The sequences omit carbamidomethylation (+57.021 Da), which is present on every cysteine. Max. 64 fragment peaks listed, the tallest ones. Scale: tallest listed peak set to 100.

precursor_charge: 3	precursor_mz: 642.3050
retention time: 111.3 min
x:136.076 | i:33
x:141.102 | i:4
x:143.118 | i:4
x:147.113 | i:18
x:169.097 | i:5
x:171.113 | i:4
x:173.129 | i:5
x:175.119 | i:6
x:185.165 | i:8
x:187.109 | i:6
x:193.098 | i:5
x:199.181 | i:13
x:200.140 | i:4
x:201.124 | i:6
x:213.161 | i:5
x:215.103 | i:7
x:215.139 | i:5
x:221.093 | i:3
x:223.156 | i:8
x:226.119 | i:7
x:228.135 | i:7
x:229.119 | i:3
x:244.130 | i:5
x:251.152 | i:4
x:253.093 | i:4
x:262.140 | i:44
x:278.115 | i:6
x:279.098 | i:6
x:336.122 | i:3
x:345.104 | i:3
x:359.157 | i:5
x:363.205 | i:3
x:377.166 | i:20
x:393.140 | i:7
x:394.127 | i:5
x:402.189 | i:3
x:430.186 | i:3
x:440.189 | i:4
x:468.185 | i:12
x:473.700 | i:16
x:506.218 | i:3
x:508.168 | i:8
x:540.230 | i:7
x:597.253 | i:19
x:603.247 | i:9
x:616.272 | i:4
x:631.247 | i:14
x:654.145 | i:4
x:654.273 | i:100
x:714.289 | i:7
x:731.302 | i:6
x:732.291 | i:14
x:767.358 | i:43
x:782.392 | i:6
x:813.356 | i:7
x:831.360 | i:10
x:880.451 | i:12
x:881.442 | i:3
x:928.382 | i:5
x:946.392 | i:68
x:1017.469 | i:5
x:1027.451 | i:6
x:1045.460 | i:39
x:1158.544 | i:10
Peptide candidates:
1) SQDHYTVDVLIGGYDDK (99%)
Modifications: none | Calculated mass: 1923.8850 Da | Precursor mass error: +4.2 ppm | Intensity explained: 83% | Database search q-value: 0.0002 | Protein match: Proteasome subunit beta type-2 (pbs-4, P91477) | Residues the ladder does not order: S1-H4
Ions assigned:
x:136.076 | i:33 | ann:imm Y
x:141.102 | i:4 | ann:none
x:143.118 | i:4 | ann:internal IG-CO
x:147.113 | i:18 | ann:y1+
x:169.097 | i:5 | ann:none
x:171.113 | i:4 | ann:internal IG
x:173.129 | i:5 | ann:internal TV-CO
x:175.119 | i:6 | ann:none
x:185.165 | i:8 | ann:internal VL-CO
x:187.109 | i:6 | ann:internal VD-CO
x:193.098 | i:5 | ann:internal GY-CO
x:199.181 | i:13 | ann:none
x:200.140 | i:4 | ann:none
x:201.124 | i:6 | ann:internal TV
x:213.161 | i:5 | ann:internal VL
x:215.103 | i:7 | ann:internal VD
x:215.139 | i:5 | ann:none
x:221.093 | i:3 | ann:internal GY
x:223.156 | i:8 | ann:none
x:226.119 | i:7 | ann:none
x:228.135 | i:7 | ann:internal IGG
x:229.119 | i:3 | ann:none
x:244.130 | i:5 | ann:y2-H2O+
x:251.152 | i:4 | ann:none
x:253.093 | i:4 | ann:internal DH
x:262.140 | i:44 | ann:y2+
x:278.115 | i:6 | ann:internal GGY
x:279.098 | i:6 | ann:internal YD
x:336.122 | i:3 | ann:internal GYD
x:345.104 | i:3 | ann:none
x:359.157 | i:5 | ann:y3-H2O+
x:363.205 | i:3 | ann:none
x:377.166 | i:20 | ann:y3+
x:393.140 | i:7 | ann:internal GGYD
x:394.127 | i:5 | ann:internal YDD
x:402.189 | i:3 | ann:none
x:430.186 | i:3 | ann:none
x:440.189 | i:4 | ann:a4+
x:468.185 | i:12 | ann:b4+
x:473.700 | i:16 | ann:b8++
x:506.218 | i:3 | ann:none
x:508.168 | i:8 | ann:none
x:540.230 | i:7 | ann:y4+
x:597.253 | i:19 | ann:y5+
x:603.247 | i:9 | ann:none
x:616.272 | i:4 | ann:none
x:631.247 | i:14 | ann:b5+
x:654.145 | i:4 | ann:none
x:654.273 | i:100 | ann:y6+
x:714.289 | i:7 | ann:b6-H2O+
x:731.302 | i:6 | ann:none
x:732.291 | i:14 | ann:b6+
x:767.358 | i:43 | ann:y7+
x:782.392 | i:6 | ann:none
x:813.356 | i:7 | ann:b7-H2O+
x:831.360 | i:10 | ann:b7+
x:880.451 | i:12 | ann:none
x:881.442 | i:3 | ann:none
x:928.382 | i:5 | ann:b8-H2O+
x:946.392 | i:68 | ann:b8+
x:1017.469 | i:5 | ann:a9+
x:1027.451 | i:6 | ann:b9-H2O+
x:1045.460 | i:39 | ann:b9+
x:1158.544 | i:10 | ann:b10+

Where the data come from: Species listed for the study: Caenorhabditis elegans and Homo sapiens. The digesting enzyme was trypsin. Fragment spectra were generated by HCD and measured on Q Exactive HF.